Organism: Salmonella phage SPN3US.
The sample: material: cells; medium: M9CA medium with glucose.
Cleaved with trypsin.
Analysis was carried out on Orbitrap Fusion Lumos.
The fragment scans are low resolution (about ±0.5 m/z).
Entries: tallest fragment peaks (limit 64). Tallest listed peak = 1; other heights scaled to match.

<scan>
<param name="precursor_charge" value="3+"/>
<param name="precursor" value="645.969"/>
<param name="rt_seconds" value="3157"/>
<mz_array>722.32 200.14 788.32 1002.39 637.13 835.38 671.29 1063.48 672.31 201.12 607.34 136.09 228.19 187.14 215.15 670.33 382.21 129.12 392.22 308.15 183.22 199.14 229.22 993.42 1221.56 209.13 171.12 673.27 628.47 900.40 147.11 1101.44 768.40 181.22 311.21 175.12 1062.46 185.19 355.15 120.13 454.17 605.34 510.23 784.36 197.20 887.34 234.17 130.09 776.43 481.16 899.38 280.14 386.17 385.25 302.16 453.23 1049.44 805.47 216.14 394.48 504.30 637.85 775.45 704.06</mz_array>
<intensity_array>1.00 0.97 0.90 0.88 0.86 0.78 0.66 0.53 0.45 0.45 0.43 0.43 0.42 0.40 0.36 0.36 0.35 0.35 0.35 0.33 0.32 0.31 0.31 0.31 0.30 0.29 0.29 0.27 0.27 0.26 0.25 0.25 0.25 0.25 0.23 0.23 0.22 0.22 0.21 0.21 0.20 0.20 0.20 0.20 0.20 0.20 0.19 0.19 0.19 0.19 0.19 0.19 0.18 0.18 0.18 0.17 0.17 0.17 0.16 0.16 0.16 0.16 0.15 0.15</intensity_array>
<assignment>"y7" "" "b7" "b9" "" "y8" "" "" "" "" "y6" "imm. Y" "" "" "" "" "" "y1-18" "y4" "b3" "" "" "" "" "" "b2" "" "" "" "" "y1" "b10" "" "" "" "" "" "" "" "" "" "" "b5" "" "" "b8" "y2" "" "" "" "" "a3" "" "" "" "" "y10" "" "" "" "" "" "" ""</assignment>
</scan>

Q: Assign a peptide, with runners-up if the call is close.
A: AHVSDYDVDVIDSQSASK (confidence 0.99)